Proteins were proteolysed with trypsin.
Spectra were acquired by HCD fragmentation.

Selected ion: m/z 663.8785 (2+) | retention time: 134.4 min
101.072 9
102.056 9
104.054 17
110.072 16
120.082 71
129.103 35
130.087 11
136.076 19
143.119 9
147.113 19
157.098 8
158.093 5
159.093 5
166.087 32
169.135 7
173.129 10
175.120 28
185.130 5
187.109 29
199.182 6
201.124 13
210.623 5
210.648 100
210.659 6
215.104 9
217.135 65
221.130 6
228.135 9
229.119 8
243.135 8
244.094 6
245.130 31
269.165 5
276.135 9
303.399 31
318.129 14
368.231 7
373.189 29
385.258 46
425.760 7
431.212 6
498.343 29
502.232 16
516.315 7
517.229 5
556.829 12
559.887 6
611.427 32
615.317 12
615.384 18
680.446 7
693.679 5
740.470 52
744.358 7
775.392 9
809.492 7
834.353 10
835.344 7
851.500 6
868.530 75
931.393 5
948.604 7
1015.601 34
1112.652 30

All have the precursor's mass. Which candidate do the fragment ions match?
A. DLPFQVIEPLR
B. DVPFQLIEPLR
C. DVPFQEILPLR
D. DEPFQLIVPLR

It is C, DVPFQEILPLR. Count of matched b and y ions: 3 for A, 8 for B, 10 for C and 2 for D.

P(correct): 99%
Matched peaks: 101.07 [immonium Q], 102.06 [immonium E], 120.08 [immonium F], 158.09 [y1-NH3], 175.12 [y1], 187.11 [a2], 215.10 [b2], 217.14 [int(PF-CO)], 243.14 [int(EI)], 245.13 [int(PF)], 276.14 [int(FQ)], 368.23 [y3-NH3], 373.19 [int(PFQ)], 385.26 [y3], 425.76 [y7-H2O 2+], 498.34 [y4], 502.23 [int(PFQE)], 556.83 [y9 2+], 611.43 [y5], 615.32 [int(PFQEI)], 740.47 [y6], 851.50 [y7-NH3], 868.53 [y7], 1015.60 [y8], 1112.65 [y9]